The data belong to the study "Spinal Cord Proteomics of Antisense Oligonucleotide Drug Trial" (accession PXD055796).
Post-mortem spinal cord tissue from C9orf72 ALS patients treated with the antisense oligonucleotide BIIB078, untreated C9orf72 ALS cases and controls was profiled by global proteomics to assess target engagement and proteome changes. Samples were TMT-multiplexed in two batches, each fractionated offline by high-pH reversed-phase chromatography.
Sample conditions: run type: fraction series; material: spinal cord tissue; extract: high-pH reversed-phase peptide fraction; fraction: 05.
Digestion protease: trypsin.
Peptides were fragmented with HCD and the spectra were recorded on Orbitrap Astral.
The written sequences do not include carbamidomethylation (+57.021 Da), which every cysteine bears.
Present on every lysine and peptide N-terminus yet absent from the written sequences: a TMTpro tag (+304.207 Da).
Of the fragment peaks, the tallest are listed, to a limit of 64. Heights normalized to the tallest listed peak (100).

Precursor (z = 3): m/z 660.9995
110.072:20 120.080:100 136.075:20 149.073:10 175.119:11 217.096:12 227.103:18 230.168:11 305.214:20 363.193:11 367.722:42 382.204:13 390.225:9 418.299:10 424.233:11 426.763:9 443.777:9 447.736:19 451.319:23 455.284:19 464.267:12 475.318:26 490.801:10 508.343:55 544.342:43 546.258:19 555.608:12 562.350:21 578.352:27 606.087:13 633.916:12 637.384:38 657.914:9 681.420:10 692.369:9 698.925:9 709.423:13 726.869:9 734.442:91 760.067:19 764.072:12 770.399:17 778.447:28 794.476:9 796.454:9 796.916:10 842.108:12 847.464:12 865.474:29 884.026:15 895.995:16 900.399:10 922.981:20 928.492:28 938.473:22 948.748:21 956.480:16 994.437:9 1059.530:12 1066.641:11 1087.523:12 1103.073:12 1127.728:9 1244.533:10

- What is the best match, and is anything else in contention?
  VASFSCMCPEGK
Confidence in the match: near certain, 99%

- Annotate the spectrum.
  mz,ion
120.08,immonium F
227.10,internal PE
305.21,intact tag
367.72,y4++
447.74,y5++
451.32,y1
475.32,b2
508.34,y2
544.34,b3-H2O
562.35,b3
637.38,y3
681.42,a4
709.42,b4
734.44,y4
778.45,b5-H2O
796.45,b5
928.49,a6
938.47,b6-H2O
956.48,b6
1059.53,a7
1087.52,b7

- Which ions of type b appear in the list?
  b2, b3, b4, b5, b6 and b7.

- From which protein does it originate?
  Neurogenic locus notch homolog protein 2 (NOTCH2, Q04721), residues 357 to 368.

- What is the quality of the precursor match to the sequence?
  A theoretical m/z of 660.9994 puts the error at +0.1 ppm.